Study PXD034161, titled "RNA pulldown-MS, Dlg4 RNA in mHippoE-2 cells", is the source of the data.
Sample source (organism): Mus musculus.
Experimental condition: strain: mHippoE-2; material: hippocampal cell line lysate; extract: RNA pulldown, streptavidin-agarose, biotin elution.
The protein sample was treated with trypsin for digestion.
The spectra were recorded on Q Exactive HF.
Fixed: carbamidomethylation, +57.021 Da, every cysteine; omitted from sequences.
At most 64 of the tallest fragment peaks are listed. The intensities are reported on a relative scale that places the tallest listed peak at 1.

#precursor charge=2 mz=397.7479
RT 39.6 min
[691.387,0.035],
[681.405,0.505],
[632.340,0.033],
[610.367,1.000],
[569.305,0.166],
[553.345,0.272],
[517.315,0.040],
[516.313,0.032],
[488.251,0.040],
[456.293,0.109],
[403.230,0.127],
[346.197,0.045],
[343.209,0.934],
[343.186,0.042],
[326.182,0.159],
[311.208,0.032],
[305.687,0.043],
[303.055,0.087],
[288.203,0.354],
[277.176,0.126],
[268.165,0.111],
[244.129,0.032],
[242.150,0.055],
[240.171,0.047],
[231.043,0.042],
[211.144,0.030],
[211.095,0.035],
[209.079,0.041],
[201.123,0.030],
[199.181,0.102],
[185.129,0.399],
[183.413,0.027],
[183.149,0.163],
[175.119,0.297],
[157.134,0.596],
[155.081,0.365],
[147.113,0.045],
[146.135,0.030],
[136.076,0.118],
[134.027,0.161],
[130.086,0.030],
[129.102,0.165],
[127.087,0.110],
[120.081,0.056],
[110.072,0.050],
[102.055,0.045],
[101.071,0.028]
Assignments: y1 +R (175.119), y3 +PA (343.209), y4 +I (456.293), y5 +P (553.345), y5++ (277.176), y6 +G (610.367), y6++ (305.687), y7 +A (681.405), b2 +LA (185.129), b3 +G (242.150), y3-NH3 (326.182), a2 (157.134), int GP-CO (127.087), int GP (155.081), int PI-CO (183.149), int PI (211.144), int GPI (268.165)
Call: LAGPIPAR
Reliability: 90%
Alternative assignments: none found
PTMs: none
Formula: C36H63N11O9
Monoisotopic mass: 793.4810 Da
Precursor error: +0.3 ppm
Matched intensity: 71%
Bond coverage: 6 of 7
Measured neutral mass: 793.481 Da
Order not shown by the fragments: P6-A7